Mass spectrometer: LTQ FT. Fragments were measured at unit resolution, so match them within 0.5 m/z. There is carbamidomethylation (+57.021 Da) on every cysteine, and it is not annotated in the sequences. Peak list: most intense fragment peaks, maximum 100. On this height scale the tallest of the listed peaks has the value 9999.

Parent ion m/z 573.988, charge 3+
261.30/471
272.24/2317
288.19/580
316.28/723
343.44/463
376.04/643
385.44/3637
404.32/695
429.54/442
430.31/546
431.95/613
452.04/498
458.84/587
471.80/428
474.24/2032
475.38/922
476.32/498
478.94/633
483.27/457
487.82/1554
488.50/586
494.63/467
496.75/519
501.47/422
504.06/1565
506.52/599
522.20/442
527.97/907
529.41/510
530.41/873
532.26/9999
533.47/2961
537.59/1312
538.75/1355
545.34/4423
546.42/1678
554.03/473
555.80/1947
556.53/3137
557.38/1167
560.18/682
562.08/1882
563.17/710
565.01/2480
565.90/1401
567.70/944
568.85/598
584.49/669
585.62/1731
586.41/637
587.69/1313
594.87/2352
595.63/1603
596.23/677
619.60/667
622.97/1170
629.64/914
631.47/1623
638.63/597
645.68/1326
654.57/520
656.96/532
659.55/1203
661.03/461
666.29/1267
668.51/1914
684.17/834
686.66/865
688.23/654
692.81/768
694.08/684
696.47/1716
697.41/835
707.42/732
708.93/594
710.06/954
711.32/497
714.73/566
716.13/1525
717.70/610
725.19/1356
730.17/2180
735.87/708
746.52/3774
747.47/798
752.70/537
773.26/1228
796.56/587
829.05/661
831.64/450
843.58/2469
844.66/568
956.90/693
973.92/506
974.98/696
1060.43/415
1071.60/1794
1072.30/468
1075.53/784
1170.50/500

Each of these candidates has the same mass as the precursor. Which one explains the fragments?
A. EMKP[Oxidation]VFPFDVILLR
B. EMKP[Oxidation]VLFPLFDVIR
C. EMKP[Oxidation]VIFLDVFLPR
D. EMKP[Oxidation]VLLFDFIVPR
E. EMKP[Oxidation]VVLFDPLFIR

Best fit: C

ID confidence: probable
Not ruled out: EM[Oxidation]KPVIFLDVFLPR (outside chance)
Marked peaks for the first candidate: 261.30 -> b2; 272.24 -> y2; 385.44 -> y3; 430.31 -> y7^2; 487.82 -> b8^2; 504.06 -> y8^2; 532.26 -> y4; 545.34 -> b9^2; 594.87 -> b10^2; 631.47 -> y5; 659.55 -> b11-H2O^2; 668.51 -> b11^2; 696.47 -> b6-H2O; 716.13 -> b12-H2O^2; 725.19 -> b12^2; 746.52 -> y6; 747.47 -> y6 M+1; 1071.60 -> b9-H2O